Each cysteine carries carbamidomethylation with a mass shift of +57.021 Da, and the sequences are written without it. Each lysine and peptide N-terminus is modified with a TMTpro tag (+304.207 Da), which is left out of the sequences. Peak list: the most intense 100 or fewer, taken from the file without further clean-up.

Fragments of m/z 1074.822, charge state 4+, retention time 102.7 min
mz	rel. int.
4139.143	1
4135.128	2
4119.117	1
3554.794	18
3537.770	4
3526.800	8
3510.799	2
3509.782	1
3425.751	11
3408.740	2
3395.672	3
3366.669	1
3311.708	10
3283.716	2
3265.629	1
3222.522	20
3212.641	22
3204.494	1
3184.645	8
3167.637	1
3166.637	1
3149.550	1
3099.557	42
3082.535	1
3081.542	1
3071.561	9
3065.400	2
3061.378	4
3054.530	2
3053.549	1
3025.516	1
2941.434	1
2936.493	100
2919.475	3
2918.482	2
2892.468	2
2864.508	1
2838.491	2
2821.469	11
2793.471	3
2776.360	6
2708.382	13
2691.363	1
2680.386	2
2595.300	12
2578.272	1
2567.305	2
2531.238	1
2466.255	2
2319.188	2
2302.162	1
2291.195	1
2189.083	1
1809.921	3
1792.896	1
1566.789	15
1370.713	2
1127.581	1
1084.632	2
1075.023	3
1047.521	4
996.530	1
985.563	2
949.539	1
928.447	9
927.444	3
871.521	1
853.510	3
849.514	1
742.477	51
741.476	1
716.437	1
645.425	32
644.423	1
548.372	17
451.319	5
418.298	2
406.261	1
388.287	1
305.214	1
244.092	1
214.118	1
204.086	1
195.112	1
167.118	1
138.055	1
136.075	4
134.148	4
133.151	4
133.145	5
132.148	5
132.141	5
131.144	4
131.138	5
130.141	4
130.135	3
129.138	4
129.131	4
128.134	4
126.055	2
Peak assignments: 128.134 reporter ion, 129.131 reporter ion, 129.138 reporter ion, 130.135 reporter ion, 130.141 reporter ion, 131.138 reporter ion, 131.144 reporter ion, 132.141 reporter ion, 132.148 reporter ion, 133.145 reporter ion, 133.151 reporter ion, 134.148 reporter ion, 136.075 Imm-Y, 167.118 internal PP-CO, 195.112 internal PP, 214.118 internal VN, 244.092 internal NE, 305.214 cleaved tag, 406.261 b1, 451.319 y1, 548.372 y2, 645.425 y3, 716.437 b4, 742.477 y4, 853.510 y5-H2O, 871.521 y5, 985.563 y6, 1084.632 y7, 1566.789 b12, 1792.896 b14-NH3, 1809.921 b14, 2189.083 b18-NH3, 2291.195 a19, 2302.162 b19-NH3, 2319.188 b19, 2466.255 b20, 2567.305 a21, 2578.272 b21-NH3, 2595.300 b21, 2680.386 a22, 2691.363 b22-NH3, 2708.382 b22, 2793.471 a23, 2821.469 b23, 2918.482 b24-H2O, 2919.475 b24-H2O 13C, 2936.493 b24, 3071.561 a25, 3081.542 b25-H2O, 3082.535 b25-H2O 13C, 3099.557 b25, 3184.645 a26, 3212.641 b26, 3265.629 y26-H2O, 3283.716 a27, 3311.708 b27, 3408.740 b28-NH3, 3425.751 b28, 3526.800 a29, 3537.770 b29-NH3, 3554.794 b29
Ranking:
1. TPGRPLSSYGMDSRPPMAIFELLDYIVNEPPPK	firm, 99%
Chemical formula: C183[13C]14H309N43[15N]4O55S2
Calculated mass: 4295.2620 Da
Backbone bonds with an ion: 18 of 32
Protein's organism: Rattus norvegicus
Neutral mass: 4295.259 Da
Residues whose order the peaks leave open: P2-R4, P5-D12, S13-R14, P15-I19

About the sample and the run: Organism: Rattus norvegicus. The sample: material: hippocampus; time: aged (70 weeks old at start); tmt mix: ethanol gavage and water gavage rats; fraction: 19. Proteins were subjected to digestion with trypsin. Mass spectrometer: Q Exactive HF.